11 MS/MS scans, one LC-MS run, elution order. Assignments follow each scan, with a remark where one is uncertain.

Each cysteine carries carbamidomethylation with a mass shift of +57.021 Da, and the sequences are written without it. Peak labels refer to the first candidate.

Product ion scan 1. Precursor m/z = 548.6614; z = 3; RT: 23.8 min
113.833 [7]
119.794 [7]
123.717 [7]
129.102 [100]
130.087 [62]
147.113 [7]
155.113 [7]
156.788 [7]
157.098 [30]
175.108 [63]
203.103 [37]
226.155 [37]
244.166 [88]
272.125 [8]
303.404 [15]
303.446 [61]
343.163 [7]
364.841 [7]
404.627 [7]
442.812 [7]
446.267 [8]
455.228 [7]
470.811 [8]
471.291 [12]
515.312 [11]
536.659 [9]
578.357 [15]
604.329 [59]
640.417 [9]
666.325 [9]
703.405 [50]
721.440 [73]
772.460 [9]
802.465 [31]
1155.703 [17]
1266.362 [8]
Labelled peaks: [(147.113, "y1"), (244.166, "y2"), (446.267, "y4"), (604.329, "y6"), (703.405, "y7"), (802.465, "y8"), (1155.703, "y11"), (578.357, "y11^2"), (721.440, "y14^2"), (203.103, "b2"), (471.291, "b9^2"), (129.102, "y1-18"), (130.087, "y1-17"), (226.155, "y2-18"), (272.125, "b3-18"), (343.163, "b4-18"), (175.108, "a2")]
Best candidate: TTSAKPKKVVSATTPK (prob. 99%)

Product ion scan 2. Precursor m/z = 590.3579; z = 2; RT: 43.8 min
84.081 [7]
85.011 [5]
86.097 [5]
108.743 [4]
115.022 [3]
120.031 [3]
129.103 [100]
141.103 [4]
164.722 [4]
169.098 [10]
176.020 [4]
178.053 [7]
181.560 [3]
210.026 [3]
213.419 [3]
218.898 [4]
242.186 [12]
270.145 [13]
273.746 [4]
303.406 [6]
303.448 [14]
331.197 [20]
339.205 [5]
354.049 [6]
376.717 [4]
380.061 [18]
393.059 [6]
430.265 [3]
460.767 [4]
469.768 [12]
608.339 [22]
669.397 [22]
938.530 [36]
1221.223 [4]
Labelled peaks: [(331.197, "y3"), (430.265, "y4"), (669.397, "y7"), (938.530, "y10"), (469.768, "y10^2"), (242.186, "b2"), (129.103, "y1-18"), (376.717, "y8-18^2"), (460.767, "y10-18^2"), (270.145, "internal PAT"), (339.205, "internal PAAV"), (84.081, "immonium K-17"), (86.097, "immonium L/I")]
Best candidate: LKPATPAAVPSK (prob. 90%)

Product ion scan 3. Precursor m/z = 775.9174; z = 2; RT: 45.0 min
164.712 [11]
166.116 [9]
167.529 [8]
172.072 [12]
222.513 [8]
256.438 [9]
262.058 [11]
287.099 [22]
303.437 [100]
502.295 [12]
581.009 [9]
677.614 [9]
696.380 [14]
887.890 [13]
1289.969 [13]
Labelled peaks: [(502.295, "y5"), (696.380, "y7"), (172.072, "b2"), (287.099, "b3")]
Best candidate: NGDIVDIKGHGAVQK (prob. 90%)

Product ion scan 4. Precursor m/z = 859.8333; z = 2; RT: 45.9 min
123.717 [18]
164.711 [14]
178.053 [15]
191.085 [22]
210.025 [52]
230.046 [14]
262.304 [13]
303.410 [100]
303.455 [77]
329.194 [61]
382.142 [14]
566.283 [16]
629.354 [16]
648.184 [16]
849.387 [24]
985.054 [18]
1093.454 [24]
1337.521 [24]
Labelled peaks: [(329.194, "y3"), (849.387, "y8"), (1093.454, "y10"), (1337.521, "y12"), (382.142, "b3"), (191.085, "a2")]
Best candidate: M[+15.9949]AYDEDEGGYQDGPR (prob. 90%)

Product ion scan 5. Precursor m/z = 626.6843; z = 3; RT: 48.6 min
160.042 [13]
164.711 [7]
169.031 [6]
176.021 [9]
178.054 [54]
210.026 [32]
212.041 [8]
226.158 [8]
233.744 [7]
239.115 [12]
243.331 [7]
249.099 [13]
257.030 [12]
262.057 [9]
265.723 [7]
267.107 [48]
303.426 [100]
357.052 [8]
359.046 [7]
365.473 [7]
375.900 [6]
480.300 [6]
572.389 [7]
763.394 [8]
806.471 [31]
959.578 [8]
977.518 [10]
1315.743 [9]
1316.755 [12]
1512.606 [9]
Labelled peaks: [(763.394, "y6"), (977.518, "y8"), (1315.743, "y11"), (806.471, "y14^2"), (267.107, "b2"), (249.099, "b2-18"), (239.115, "a2"), (1316.755, "y11+i")]
Best candidate: HEPAKPKLTLFNAQQR (prob. 90%)

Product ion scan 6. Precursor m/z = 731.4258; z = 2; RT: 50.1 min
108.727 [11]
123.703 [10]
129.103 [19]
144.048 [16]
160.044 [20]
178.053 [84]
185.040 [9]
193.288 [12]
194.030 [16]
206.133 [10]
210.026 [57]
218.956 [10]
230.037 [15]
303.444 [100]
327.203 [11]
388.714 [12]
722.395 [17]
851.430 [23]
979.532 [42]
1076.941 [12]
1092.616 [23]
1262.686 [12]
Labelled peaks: [(722.395, "y6"), (851.430, "y7"), (979.532, "y8"), (1092.616, "y9"), (1262.686, "y11")]
Best candidate: AKGLLKEYEVVGR (prob. 90%)

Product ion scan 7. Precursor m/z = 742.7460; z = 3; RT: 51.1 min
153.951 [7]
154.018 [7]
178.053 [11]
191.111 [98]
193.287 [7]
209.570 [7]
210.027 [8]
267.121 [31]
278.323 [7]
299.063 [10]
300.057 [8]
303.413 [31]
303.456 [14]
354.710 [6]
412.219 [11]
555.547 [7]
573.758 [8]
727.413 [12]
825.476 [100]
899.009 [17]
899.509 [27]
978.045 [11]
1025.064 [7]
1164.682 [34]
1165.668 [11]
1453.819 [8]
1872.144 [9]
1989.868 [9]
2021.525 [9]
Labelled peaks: [(1164.682, "y12"), (1453.819, "y15"), (727.413, "y15^2"), (825.476, "y17^2"), (899.009, "y18^2"), (978.045, "y20^2"), (412.219, "b5-18"), (899.509, "y18^2+i")]
Best candidate: ATVSAFPVTSTPVKARGPPASGK (prob. 60%); anything else (prob. 40%)

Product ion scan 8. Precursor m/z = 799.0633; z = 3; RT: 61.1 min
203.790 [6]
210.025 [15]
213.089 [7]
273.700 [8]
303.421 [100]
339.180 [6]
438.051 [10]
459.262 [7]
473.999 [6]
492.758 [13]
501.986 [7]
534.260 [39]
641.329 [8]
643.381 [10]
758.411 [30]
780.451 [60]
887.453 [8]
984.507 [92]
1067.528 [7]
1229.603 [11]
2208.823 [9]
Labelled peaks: [(459.262, "y4"), (643.381, "y6"), (758.411, "y7"), (887.453, "y8"), (984.507, "y9"), (492.758, "y9^2"), (1229.603, "y11"), (641.329, "b5"), (1067.528, "b9"), (534.260, "b9^2")]
Best candidate: HKFVEPDVDVNMPEDLAGNLR (prob. 90%)

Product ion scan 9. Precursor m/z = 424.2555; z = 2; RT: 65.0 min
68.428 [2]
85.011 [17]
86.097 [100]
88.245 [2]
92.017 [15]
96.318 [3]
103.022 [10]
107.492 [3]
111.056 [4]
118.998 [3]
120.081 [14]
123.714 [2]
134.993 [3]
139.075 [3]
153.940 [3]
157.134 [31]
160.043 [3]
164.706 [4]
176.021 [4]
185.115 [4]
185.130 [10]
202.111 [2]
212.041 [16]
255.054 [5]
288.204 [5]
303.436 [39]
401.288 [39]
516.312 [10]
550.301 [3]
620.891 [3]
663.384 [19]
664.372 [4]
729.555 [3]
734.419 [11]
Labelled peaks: [(288.204, "y2"), (401.288, "y3"), (516.312, "y4"), (663.384, "y5"), (734.419, "y6"), (185.130, "b2"), (157.134, "a2"), (86.097, "immonium L/I"), (120.081, "immonium F")]
Best candidate: IAFDLRL (prob. 99%)

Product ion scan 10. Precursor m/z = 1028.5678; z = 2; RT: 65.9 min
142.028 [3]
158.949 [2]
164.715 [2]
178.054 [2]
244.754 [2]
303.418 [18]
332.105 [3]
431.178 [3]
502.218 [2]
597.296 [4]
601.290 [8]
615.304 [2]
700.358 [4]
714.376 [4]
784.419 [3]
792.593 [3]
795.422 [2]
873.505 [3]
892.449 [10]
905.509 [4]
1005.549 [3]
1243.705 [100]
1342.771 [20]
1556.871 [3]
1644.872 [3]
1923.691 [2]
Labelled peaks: [(905.509, "y9"), (1243.705, "y12"), (1342.771, "y13"), (1556.871, "y15"), (615.304, "b6"), (714.376, "b7"), (597.296, "b6-18"), (795.422, "b8-18"), (431.178, "internal TDDV")]
Best candidate: IGITDDVVPIQSSLSVSAVR (prob. 90%)

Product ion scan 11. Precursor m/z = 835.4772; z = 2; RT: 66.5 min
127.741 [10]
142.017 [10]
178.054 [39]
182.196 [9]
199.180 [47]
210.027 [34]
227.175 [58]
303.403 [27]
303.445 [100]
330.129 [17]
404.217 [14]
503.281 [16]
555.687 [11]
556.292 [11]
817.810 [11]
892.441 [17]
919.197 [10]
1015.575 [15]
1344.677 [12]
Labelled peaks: [(404.217, "y4"), (503.281, "y5"), (1015.575, "y10"), (1344.677, "y13"), (227.175, "b2"), (556.292, "b5"), (199.180, "a2"), (330.129, "internal VDD")]
Best candidate: LLVDDVQASLLVADAK (prob. 90%)

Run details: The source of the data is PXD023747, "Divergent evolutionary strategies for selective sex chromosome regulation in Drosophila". Biological source: Drosophila virilis. FLAG pull-down; on-bead trypsin digestion, reduction, alkylation, desalting; Ultimate 3000 nanoLC, 15 cm ReproSil C18-AQ column, 50-min acetonitrile gradient; Q Exactive HF, data-dependent top-10 acquisition, label-free. Sample conditions: treatment: FLAG pull-down of MSL2vir-FLAG; extract: anti-FLAG affinity purification, on-bead tryptic digest. Protein digestion was performed with trypsin. Note that the data were acquired on Q Exactive HF with HCD fragmentation.